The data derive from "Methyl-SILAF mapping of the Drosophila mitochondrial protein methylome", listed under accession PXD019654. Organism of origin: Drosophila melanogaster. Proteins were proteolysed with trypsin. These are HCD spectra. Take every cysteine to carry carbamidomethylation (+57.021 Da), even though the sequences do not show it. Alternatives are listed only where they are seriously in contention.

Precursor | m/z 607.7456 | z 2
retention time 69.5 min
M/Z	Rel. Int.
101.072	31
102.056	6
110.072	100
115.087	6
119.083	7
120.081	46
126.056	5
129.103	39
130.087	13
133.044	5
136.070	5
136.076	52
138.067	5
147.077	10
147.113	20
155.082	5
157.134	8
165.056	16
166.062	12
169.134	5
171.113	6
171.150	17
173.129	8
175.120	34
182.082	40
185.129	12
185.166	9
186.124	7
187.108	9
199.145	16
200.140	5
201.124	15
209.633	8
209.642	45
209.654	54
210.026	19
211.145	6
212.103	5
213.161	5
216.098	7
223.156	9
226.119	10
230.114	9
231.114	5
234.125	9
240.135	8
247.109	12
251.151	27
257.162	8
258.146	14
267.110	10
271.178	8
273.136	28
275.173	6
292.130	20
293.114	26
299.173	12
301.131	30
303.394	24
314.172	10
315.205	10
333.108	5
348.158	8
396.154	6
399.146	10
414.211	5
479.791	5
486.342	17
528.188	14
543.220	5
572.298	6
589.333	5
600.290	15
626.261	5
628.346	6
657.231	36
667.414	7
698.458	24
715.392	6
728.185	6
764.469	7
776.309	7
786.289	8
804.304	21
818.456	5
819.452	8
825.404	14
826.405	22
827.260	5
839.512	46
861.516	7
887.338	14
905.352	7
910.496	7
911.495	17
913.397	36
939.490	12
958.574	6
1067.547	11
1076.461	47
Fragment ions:
ion	m/z
y1	182.082
b3	399.146
b4	528.188
b5	657.231
b6	804.304
b7	905.352
y2-H2O	292.130
y2-NH3	293.114
b6-H2O	786.289
b7-H2O	887.338
a6	776.309
HEE internal	396.154
HEEF internal	543.220
immonium Q	101.072
immonium E	102.056
immonium H	110.072
immonium F	120.081
immonium C(cam)	133.044
immonium Y	136.076
Proposed sequence: TCHEEFTQY
Certainty: 0.90
Close rivals: none close
Bond coverage: 6 of 8
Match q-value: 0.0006
Observed mass: 1213.477 Da
Specificity: one end was not made by the enzyme
Residues the ladder does not order: T1-H3